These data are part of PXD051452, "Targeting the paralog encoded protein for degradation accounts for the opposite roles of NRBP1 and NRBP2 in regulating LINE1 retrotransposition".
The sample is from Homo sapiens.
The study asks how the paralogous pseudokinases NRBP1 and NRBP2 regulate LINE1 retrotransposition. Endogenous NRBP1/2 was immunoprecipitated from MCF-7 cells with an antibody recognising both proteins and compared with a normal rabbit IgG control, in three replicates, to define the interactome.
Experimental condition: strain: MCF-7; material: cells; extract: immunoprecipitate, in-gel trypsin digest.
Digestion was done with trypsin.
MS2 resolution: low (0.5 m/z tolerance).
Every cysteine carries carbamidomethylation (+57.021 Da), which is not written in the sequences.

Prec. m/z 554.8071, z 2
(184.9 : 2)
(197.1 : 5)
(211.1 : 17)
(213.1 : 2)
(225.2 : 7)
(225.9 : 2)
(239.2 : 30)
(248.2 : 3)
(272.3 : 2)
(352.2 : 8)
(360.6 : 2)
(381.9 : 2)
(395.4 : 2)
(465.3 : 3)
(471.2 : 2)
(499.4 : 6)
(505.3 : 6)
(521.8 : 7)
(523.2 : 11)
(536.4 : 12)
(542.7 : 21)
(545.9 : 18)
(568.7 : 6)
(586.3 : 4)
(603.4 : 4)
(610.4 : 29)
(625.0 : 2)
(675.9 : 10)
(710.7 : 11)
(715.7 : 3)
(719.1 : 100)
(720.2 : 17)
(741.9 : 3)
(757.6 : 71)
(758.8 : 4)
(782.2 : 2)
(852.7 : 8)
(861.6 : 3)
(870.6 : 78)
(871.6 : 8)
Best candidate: (+26)-VLIFSQM(ox)TK
Probability: 75%
Peaks accounted for:
(184.9 : 2) n/a
(197.1 : 5) n/a
(211.1 : 17) a2
(213.1 : 2) n/a
(225.2 : 7) n/a
(225.9 : 2) n/a
(239.2 : 30) b2
(248.2 : 3) y2
(272.3 : 2) n/a
(352.2 : 8) b3
(360.6 : 2) n/a
(381.9 : 2) n/a
(395.4 : 2) y3
(465.3 : 3) n/a
(471.2 : 2) n/a
(499.4 : 6) b4
(505.3 : 6) y4-18
(521.8 : 7) n/a
(523.2 : 11) y4
(536.4 : 12) n/a
(542.7 : 21) n/a
(545.9 : 18) precursor-18^2+
(568.7 : 6) n/a
(586.3 : 4) b5
(603.4 : 4) n/a
(610.4 : 29) y5
(625.0 : 2) n/a
(675.9 : 10) n/a
(710.7 : 11) n/a
(715.7 : 3) n/a
(719.1 : 100) n/a
(720.2 : 17) n/a
(741.9 : 3) n/a
(757.6 : 71) y6
(758.8 : 4) n/a
(782.2 : 2) n/a
(852.7 : 8) n/a
(861.6 : 3) b7
(870.6 : 78) y7
(871.6 : 8) y7 isotope